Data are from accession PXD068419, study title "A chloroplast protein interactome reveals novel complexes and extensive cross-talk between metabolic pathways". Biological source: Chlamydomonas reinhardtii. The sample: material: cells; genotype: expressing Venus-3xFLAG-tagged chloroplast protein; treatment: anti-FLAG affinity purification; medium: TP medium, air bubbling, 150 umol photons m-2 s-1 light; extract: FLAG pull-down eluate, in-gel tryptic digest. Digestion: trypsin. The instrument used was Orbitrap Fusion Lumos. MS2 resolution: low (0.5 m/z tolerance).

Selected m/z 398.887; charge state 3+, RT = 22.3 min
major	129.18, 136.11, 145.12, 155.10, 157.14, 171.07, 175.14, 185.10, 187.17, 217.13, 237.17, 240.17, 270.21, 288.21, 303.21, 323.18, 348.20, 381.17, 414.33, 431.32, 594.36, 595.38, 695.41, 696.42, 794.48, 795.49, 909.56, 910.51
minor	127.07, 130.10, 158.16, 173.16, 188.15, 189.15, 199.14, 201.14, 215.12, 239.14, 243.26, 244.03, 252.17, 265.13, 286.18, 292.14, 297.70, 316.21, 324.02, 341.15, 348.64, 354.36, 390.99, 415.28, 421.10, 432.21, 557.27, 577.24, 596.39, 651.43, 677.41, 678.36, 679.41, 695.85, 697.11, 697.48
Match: LATDVTYQKR
Est. probability: 99%
Monoisotopic mass: 1193.6404 Da | Matched intensity: 55% | Cleavages seen: 8 of 9 | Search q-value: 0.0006 | Source protein: Small ribosomal subunit protein uS17c (CHLRE_02g118950v5, A8JGS2) | Location: 50-59 | Organism: Chlamydomonas reinhardtii | Observed mass: 1193.639 Da | Residues the ladder does not order: L1-A2
Labelled peaks:
- immonium Y, 136.11
- a2 or y1-H2O, 157.14
- y1, 175.14
- b2, 185.10
- b3, 286.18
- b6-H2O^2, 292.14
- y4^2, 297.70
- y2, 303.21
- y5^2, 348.20
- y3-NH3, 414.33
- y3-NH3 isotope, 415.28
- y3, 431.32
- y3 isotope, 432.21
- y4, 594.36
- y4 isotope, 595.38
- y5-H2O, 677.41
- y5-NH3, 678.36
- y5-NH3 isotope, 679.41
- y5, 695.41
- y6, 794.48
- y6 isotope, 795.49
- y7, 909.56
- y7 isotope, 910.51